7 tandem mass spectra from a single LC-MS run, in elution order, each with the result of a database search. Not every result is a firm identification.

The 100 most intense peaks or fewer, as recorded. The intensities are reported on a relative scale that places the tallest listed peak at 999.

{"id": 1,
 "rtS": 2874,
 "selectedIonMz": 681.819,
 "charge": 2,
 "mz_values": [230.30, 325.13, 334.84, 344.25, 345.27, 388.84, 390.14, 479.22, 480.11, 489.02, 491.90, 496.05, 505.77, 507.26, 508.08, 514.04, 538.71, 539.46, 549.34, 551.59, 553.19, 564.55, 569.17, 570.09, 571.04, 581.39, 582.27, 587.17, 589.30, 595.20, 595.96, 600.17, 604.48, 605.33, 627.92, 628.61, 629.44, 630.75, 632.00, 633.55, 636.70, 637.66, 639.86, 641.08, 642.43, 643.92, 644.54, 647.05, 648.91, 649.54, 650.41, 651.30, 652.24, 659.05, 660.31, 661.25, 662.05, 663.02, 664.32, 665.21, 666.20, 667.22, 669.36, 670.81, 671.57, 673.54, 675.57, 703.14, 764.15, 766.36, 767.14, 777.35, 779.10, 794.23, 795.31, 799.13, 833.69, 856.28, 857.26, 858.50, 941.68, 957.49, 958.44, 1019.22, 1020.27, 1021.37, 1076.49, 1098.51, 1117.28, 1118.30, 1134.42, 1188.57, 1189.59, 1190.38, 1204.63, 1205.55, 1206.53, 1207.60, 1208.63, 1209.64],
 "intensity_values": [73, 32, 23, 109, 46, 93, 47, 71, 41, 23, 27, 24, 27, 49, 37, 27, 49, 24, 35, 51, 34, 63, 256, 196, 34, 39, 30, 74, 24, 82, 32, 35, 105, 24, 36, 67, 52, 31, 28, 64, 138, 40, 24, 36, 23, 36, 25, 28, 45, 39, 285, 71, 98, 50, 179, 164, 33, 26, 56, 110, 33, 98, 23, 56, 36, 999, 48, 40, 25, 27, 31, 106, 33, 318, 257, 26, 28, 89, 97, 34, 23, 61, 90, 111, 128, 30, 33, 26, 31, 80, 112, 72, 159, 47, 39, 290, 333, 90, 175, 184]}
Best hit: [TMT6plex]-NYGTQ[Deamidated]YC[Carbamidomethyl]AR (near certain, 98%)
PTMs: a TMT 6/10/11-plex tag on the N-terminus, deamidation on Q5 and carbamidomethylation on C7 | Bonds covered: 6 of 8 | Measured neutral mass: 1361.623 Da
Marked peaks: 569.17 (y4) | 799.13 (y6) | 856.28 (y7) | 1019.22 (y8) | 344.25 (b1) | 507.26 (b2) | 665.21 (b4) | 794.23 (b5) | 1117.28 (b7) | 479.22 (a2) | 673.54 (prec-NH3++) | 666.20 (b4 isotope)

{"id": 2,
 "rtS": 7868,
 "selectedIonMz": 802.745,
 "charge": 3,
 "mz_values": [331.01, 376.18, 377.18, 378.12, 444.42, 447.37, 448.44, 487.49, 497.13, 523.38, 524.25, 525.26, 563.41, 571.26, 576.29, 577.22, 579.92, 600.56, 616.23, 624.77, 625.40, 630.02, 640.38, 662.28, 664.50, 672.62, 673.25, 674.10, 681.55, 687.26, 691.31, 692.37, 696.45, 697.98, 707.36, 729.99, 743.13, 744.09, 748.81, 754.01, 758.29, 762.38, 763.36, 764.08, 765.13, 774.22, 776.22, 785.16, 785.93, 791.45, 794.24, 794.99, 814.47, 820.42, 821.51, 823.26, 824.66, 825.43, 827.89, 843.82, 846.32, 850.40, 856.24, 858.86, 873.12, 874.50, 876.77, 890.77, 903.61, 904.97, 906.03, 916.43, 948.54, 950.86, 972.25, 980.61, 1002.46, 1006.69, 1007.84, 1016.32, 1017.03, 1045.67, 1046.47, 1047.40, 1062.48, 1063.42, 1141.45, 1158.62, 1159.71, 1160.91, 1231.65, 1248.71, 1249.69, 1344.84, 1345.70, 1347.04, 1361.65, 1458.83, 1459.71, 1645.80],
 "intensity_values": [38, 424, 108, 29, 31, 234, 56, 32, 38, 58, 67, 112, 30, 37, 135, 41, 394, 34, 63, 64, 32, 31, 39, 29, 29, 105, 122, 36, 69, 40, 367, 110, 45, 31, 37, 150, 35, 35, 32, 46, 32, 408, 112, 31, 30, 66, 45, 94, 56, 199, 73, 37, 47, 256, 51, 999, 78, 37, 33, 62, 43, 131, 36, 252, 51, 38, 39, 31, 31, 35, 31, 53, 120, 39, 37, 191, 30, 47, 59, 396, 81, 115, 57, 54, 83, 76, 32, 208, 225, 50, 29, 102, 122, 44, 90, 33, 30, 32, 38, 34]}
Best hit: [TMT6plex]-TIDTC[Carbamidomethyl]PQIWNWADQ[Deamidated]AK[TMT6plex] (near certain, 99%)
PTMs: a TMT 6/10/11-plex tag on the N-terminus, carbamidomethylation on C5, deamidation on Q14 and a TMT 6/10/11-plex tag on K16 | Bonds covered: 11 of 15 | Measured neutral mass: 2405.213 Da
Marked peaks: 376.18 (y1) | 447.37 (y2) | 576.29 (y3) | 691.31 (y4) | 762.38 (y5) | 948.54 (y6) | 1062.48 (y7) | 1248.71 (y8) | 1361.65 (y9) | 681.55 (y9++) | 444.42 (b2) | 820.42 (b5) | 1045.67 (b7) | 1158.62 (b8) | 579.92 (b8++) | 1458.83 (b10) | 729.99 (b10++) | 823.26 (b11++) | 858.86 (b12++) | 980.61 (b14++) | 1016.32 (b15++) | 785.16 (y11-H2O++) | 672.62 (y9-H2O++ or b9++) | 377.18 (y1 isotope) | 448.44 (y2 isotope) | 577.22 (y3 isotope) | 692.37 (y4 isotope) | 763.36 (y5 isotope) | 821.51 (b5 isotope) | 1046.47 (b7 isotope)

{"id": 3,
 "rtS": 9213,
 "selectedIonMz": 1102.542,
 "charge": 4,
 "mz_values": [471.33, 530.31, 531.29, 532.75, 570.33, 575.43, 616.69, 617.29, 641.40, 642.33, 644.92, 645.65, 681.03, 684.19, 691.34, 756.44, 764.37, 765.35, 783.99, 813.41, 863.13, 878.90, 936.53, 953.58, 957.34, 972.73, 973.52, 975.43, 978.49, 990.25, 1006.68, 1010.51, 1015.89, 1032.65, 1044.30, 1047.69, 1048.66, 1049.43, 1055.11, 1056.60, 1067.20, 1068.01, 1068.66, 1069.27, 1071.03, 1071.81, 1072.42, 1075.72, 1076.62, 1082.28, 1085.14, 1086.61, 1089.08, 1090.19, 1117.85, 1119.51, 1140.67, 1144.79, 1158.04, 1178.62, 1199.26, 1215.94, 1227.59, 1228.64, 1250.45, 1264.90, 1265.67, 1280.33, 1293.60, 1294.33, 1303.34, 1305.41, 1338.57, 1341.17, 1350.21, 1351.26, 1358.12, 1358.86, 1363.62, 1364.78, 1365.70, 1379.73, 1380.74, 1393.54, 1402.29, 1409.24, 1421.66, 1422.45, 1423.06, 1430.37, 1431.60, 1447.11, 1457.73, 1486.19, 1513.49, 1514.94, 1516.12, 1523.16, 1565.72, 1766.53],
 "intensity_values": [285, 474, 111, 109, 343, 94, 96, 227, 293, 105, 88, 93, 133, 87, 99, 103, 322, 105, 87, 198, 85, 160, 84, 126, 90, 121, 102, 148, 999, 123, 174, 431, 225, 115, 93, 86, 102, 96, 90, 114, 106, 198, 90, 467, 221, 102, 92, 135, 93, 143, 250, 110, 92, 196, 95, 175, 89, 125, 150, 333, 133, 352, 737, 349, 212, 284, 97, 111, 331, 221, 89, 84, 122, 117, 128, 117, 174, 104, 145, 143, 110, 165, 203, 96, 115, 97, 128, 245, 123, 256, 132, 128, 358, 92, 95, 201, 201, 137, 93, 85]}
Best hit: [TMT6plex]-QLVAN[Deamidated]GC[Carbamidomethyl]M[Oxidation]C[Carbamidomethyl]VGEGSNMGC[Carbamidomethyl]TPEAIEVLQHAGLLFSPGK[TMT6plex] (very likely, 85%) / [TMT6plex]-QLVAN[Deamidated]GC[Carbamidomethyl]MC[Carbamidomethyl]VGEGSNM[Oxidation]GC[Carbamidomethyl]TPEAIEVLQHAGLLFSPGK[TMT6plex] (long shot, 10%)
These differ only in where the modification sits.
PTMs: a TMT 6/10/11-plex tag on the N-terminus, deamidation on N5, carbamidomethylation on C7, oxidation on M8, carbamidomethylation on C9, carbamidomethylation on C18 and a TMT 6/10/11-plex tag on K37 | Bonds covered: 16 of 36 | Measured neutral mass: 4406.139 Da
Marked peaks under the best match: 530.31 (y3) | 617.29 (y4) | 764.37 (y5) | 1047.69 (y8) | 863.13 (y14++) | 1068.01 (y18++) | 1227.59 (y21++) | 1421.66 (y25++) | 1486.19 (y26++) | 1514.94 (y27++) | 1010.51 (y27+++) | 471.33 (b2) | 570.33 (b3) | 641.40 (b4) | 756.44 (b5) | 813.41 (b6) | 1565.72 (b12) | 1086.61 (b18++) | 1447.11 (b25-H2O++) | 531.29 (y3 isotope) | 642.33 (b4 isotope) | 765.35 (y5 isotope)

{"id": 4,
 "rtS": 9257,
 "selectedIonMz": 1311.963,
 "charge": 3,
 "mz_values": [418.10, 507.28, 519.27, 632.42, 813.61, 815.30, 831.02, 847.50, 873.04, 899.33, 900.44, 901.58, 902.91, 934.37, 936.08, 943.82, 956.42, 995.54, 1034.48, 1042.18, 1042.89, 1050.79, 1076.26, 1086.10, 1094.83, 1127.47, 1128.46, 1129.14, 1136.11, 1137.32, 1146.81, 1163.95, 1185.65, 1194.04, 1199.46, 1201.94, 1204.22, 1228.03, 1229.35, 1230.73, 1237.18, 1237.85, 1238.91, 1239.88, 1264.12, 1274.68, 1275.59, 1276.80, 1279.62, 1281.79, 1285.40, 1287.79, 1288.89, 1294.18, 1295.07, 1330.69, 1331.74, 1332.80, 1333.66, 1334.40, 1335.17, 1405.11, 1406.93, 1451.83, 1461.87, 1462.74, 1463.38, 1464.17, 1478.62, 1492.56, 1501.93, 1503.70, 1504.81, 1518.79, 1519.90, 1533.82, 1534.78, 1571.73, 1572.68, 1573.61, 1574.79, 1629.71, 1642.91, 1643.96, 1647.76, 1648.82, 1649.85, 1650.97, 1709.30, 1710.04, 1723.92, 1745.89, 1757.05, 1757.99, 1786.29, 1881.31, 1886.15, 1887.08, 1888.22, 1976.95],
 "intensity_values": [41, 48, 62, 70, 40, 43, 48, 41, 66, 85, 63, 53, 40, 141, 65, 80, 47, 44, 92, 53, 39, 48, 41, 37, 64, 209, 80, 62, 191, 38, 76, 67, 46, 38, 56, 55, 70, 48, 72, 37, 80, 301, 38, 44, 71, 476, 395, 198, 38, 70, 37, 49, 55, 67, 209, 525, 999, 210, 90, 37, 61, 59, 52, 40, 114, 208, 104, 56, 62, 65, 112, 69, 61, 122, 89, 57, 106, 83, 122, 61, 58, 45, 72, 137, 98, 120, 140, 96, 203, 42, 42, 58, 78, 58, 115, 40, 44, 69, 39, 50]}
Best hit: [TMT6plex]-YNSGTFGGNFPSLALESESVDAMPAEVSSQLTAN[Deamidated]GR (likely, 80%) / another sequence or form (long shot, 20%)
Measured neutral mass: 3932.867 Da
Marked peaks: 418.10 (y4) | 519.27 (y5) | 632.42 (y6) | 847.50 (y8) | 934.37 (y9) | 1330.69 (y13) | 1647.76 (y16) | 1146.81 (y22++) | 507.28 (b2) | 899.33 (b6) | 956.42 (b7) | 1127.47 (b9) | 1274.68 (b10) | 1571.73 (b13) | 1237.18 (b22++) | 1629.71 (y16-H2O) | 995.54 (b8-H2O) | 900.44 (b6 isotope) | 1128.46 (b9 isotope) | 1275.59 (b10 isotope) | 1648.82 (y16 isotope)

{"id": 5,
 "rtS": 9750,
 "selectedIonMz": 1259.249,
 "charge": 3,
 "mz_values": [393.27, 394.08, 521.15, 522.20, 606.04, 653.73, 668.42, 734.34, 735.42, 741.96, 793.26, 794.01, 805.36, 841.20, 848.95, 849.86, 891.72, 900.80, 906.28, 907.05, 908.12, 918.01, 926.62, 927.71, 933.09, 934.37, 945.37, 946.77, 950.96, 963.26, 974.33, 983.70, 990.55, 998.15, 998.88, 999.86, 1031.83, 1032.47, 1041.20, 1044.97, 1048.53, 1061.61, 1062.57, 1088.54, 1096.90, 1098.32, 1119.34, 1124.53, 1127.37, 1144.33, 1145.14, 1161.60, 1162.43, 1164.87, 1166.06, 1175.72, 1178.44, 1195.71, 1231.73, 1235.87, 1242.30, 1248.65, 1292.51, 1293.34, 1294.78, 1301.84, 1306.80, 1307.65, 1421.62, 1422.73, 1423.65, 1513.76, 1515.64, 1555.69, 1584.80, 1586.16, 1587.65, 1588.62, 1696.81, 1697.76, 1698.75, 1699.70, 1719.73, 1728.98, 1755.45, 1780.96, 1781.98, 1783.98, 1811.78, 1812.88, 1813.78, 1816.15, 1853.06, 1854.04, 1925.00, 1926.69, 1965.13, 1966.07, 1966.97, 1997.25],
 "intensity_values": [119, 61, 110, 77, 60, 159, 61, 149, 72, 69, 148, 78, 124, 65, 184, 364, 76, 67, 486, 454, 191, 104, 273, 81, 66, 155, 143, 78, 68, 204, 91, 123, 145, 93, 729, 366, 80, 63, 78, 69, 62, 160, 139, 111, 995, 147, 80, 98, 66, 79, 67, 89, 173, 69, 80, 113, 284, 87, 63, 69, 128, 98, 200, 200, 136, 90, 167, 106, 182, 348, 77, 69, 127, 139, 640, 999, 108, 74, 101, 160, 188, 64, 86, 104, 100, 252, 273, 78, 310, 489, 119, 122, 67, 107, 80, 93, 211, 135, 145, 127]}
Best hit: [TMT6plex]-EFVEAQGANMDYPVAIDPSGYMN[Deamidated]TNYFQAFR (likely, 65%) / [TMT6plex]-EFVEAQGANMDYPVAIDPSGYMNTN[Deamidated]YFQAFR (long shot, 25%)
These differ only in where the modification sits.
Measured neutral mass: 3774.725 Da
Marked peaks under the best match: 393.27 (y3) | 521.15 (y4) | 668.42 (y5) | 945.37 (y7) | 1161.60 (y9) | 1292.51 (y10) | 1696.81 (y14) | 848.95 (y14++) | 1811.78 (y15) | 906.28 (y15++) | 1925.00 (y16) | 963.26 (y16++) | 998.88 (y17++) | 1096.90 (y19++) | 1178.44 (y20++) | 1235.87 (y21++) | 1586.16 (y28++) | 734.34 (b4) | 805.36 (b5) | 990.55 (b7) | 1061.61 (b8) | 1175.72 (b9) | 1306.80 (b10) | 1421.62 (b11) | 1584.80 (b12) | 1780.96 (b14) | 926.62 (b15++) | 1965.13 (b16) | 974.33 (b16-H2O++) | 1031.83 (b17-H2O++) | 735.42 (b4 isotope) | 1293.34 (y10 isotope) | 1307.65 (b10 isotope) | 1781.98 (b14 isotope) | 1966.07 (b16 isotope)

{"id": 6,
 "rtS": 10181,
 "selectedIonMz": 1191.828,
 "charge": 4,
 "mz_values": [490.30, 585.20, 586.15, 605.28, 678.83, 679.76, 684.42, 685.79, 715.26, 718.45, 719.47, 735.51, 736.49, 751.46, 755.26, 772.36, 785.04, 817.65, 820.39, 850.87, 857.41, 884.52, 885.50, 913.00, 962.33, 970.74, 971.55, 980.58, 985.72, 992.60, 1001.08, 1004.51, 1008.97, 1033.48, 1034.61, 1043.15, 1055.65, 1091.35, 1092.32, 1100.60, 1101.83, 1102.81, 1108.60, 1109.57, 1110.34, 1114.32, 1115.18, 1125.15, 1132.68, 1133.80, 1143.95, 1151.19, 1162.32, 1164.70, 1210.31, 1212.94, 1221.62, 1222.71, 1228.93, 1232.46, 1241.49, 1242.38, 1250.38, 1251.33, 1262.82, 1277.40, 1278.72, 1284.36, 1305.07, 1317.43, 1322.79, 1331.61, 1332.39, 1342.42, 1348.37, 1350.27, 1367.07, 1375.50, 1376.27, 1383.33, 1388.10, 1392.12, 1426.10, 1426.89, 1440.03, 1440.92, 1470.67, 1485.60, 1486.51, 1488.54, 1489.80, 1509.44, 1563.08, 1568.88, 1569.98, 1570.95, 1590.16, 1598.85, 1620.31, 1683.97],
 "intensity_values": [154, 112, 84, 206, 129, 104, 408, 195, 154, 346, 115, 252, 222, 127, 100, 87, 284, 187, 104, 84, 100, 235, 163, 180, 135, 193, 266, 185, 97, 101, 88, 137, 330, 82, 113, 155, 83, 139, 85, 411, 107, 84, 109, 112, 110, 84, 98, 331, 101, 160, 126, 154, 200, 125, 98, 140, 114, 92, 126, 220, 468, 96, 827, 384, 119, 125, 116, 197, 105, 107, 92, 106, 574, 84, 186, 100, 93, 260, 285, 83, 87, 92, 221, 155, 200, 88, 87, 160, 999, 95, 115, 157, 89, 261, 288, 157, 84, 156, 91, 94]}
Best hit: [TMT6plex]-NQLVSLSEQQLVDC[Carbamidomethyl]ATSYGNEGC[Carbamidomethyl]N[Deamidated]GGLMTEGIQYVIDNK[TMT6plex] (likely, 75%) / [TMT6plex]-NQLVSLSEQQLVDC[Carbamidomethyl]ATSYGNEGC[Carbamidomethyl]NGGLMTEGIQ[Deamidated]YVIDNK[TMT6plex] (long shot, 5%) / [TMT6plex]-NQLVSLSEQQLVDC[Carbamidomethyl]ATSYGN[Deamidated]EGC[Carbamidomethyl]NGGLMTEGIQYVIDNK[TMT6plex] (long shot, 5%) / another sequence or form (long shot, 15%)
These differ only in where the modification sits.
Measured neutral mass: 4763.283 Da
Marked peaks under the best match: 490.30 (y2) | 605.28 (y3) | 718.45 (y4) | 980.58 (y6) | 1108.60 (y7) | 1278.72 (y9) | 1164.70 (y19++) | 1250.38 (y21++) | 1331.61 (y22++) | 1426.10 (y24++) | 1598.85 (y27++) | 684.42 (b4) | 884.52 (b6) | 971.55 (b7) | 1100.60 (b8) | 1568.88 (b12) | 1683.97 (b13) | 1162.32 (b19++) | 1392.12 (b23++) | 1221.62 (y8 or y20++) | 719.47 (y4 isotope) | 885.50 (b6 isotope) | 1569.98 (b12 isotope)

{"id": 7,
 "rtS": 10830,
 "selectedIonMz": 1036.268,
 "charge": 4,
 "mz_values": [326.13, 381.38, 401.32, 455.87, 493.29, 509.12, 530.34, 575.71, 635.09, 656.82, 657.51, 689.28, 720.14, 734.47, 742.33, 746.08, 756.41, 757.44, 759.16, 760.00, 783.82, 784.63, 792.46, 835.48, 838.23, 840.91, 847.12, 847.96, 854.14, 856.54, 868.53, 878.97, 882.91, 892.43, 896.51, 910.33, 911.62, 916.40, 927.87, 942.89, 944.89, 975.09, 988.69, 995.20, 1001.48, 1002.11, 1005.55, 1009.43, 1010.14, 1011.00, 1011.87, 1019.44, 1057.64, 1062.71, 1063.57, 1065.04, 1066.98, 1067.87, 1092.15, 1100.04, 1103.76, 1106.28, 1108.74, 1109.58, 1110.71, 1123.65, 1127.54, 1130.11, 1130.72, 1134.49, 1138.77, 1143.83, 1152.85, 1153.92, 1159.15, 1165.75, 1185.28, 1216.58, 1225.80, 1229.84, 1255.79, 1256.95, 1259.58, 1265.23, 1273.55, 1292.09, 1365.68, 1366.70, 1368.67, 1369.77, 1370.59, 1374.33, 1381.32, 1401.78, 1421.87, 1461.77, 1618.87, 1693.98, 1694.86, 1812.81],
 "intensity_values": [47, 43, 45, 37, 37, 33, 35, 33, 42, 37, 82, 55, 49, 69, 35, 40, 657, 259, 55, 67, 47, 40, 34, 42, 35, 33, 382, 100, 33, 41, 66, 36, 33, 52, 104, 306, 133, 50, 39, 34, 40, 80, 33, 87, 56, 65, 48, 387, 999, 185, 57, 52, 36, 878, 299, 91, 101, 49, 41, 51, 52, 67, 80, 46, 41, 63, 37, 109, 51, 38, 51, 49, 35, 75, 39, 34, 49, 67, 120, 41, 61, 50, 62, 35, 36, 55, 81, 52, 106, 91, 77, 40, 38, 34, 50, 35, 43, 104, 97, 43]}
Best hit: [TMT6plex]-EGQLVPGPQDDPWYAQLPEVPPFFFM[Oxidation]PGGGAGIEPR via the M+1 peak (likely, 75%) / [TMT6plex]-EGQ[Deamidated]LVPGPQDDPWYAQLPEVPPFFFM[Oxidation]PGGGAGIEPR (long shot, 15%)
The 1 Da shift has two readings: isotope or deamidation.
Measured neutral mass: 4141.043 Da (M+1 peak)
Marked peaks under the best match: 401.32 (y3) | 910.33 (y10) | 847.12 (y16++) | 896.51 (y17++) | 1009.43 (y19++) | 1130.11 (y21++) | 1165.75 (y22++) | 657.51 (b4) | 1365.68 (b11) | 1062.71 (b17++) | 835.48 (b6-H2O) | 756.41 (y8 or b5) | 1366.70 (b11 isotope)

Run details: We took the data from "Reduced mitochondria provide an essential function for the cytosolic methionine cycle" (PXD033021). The sample material stems from Paratrimastix pyriformis. Differential centrifugation fractions (9 pellets plus cytosol); SP3 trypsin digestion; TMT10plex labelling; pooled and high-pH reversed-phase fractionated into 8 fractions; nanoLC on 50 cm EASY-Spray column, Orbitrap Fusion SPS-MS3. Sample conditions: material: cells; tmt channels: differential centrifugation subcellular fractions (LOPIT). The proteins were cleaved with trypsin. Instrument used: Orbitrap Fusion. Fragmentation used: CID. Fragment masses are of low resolution, good to about 0.5 m/z.